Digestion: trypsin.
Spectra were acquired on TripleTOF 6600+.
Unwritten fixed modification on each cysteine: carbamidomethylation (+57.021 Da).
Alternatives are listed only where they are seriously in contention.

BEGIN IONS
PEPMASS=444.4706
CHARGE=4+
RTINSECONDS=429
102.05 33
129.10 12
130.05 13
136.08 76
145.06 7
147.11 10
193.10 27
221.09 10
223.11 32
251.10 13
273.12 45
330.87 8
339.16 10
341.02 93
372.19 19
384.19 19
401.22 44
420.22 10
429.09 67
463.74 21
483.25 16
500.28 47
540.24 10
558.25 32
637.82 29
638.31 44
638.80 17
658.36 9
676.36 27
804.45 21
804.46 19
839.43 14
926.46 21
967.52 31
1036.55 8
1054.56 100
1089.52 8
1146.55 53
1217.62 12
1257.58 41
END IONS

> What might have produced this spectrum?
KSGQVEGYSYTDANKK
Estimated confidence: 98%

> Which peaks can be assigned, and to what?
102.05: imm(E)
129.10: y1-H2O
136.08: imm(Y)
147.11: y1
273.12: internal-SGQ
372.19: internal-SGQV
384.19: b4-NH3
401.22: b4
420.22: y7 2+
463.74: y8 2+
483.25: b5-NH3
500.28: b5
658.36: y6-H2O
676.36: y6
839.43: y7
926.46: y8
1089.52: y9
1146.55: y10
1257.58: y11-H2O

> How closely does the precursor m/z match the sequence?
From the calculated m/z, 444.4706, an error of 0.0 ppm follows.

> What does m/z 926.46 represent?
That peak, m/z 926.46, is y8: the last 8 residues (SYTDANKK), charge 1+.